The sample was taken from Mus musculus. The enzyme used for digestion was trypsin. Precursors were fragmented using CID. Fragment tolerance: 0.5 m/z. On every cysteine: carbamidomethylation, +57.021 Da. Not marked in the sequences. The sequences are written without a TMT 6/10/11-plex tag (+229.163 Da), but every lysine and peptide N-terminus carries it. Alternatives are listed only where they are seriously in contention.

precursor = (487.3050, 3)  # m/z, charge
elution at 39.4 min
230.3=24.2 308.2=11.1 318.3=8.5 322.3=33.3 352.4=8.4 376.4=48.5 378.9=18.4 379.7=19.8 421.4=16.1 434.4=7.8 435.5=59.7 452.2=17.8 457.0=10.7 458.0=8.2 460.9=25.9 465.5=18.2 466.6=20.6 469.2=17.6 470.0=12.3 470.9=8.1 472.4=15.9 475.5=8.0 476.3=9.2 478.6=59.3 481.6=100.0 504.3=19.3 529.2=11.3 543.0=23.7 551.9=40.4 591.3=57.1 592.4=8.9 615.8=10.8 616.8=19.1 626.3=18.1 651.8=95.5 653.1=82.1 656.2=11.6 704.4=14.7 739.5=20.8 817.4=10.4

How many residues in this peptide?
Length: 8 residues.

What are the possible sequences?
RQELLSQK
Reliability: confident

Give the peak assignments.
322.3 b3++, 376.4 y1+, 378.9 b4++, 435.5 b5++, 478.6 b6++, 481.6 precursor-H2O+++, 504.3 y2+, 543.0 b7++, 591.3 y3+, 592.4 y3+ 13C, 626.3 b3-NH3+, 704.4 y4+, 817.4 y5+

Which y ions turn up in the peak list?
y1, y2, y3, y4 and y5.

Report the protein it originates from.
Intersectin-2 (Itsn2, Q9Z0R6), residues 468 to 475 (not unique: other genes encoding it, 1).

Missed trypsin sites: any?
The count is 1, after R1.